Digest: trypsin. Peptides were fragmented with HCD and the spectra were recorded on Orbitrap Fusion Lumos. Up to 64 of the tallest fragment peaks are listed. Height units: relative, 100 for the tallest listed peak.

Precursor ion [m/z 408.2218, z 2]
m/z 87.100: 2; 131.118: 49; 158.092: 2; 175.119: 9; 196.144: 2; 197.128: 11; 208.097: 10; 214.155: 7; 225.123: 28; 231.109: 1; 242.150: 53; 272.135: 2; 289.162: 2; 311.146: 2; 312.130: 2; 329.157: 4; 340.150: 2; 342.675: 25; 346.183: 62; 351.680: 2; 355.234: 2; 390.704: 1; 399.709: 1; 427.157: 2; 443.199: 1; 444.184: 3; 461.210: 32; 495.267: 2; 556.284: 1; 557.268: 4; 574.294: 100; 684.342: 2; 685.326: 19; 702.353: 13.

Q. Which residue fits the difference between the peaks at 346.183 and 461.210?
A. Delta = 115.027; match: asparagine (N) with deamidation (residue mass 115.027).

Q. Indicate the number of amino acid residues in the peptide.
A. 7 residues long.

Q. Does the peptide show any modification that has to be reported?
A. Yes, namely deamidation on N4.

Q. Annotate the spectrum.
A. 175.119 y1+ | 289.162 y2+ | 346.183 y3+ | 461.210 y4+ | 231.109 y4++ | 574.294 y5+ | 702.353 y6+ | 351.680 y6++ | 242.150 b2+ | 355.234 b3+ | 158.092 y1-NH3+ | 272.135 y2-NH3+ | 329.157 y3-NH3+ | 443.199 y4-H2O+ | 444.184 y4-NH3+ | 557.268 y5-NH3+ | 685.326 y6-NH3+ | 225.123 b2-NH3+ | 214.155 a2+ | 399.709 precursor-NH3++

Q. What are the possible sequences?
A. LQLN(deam)GNR - 0.99

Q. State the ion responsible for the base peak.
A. m/z 574.294 is labelled y5+, which refers to the last 5 residues (LNGNR), charge 1+.

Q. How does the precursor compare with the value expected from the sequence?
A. Calculated m/z 408.2221 implies an error of -0.8 ppm.

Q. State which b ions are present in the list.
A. b2 and b3.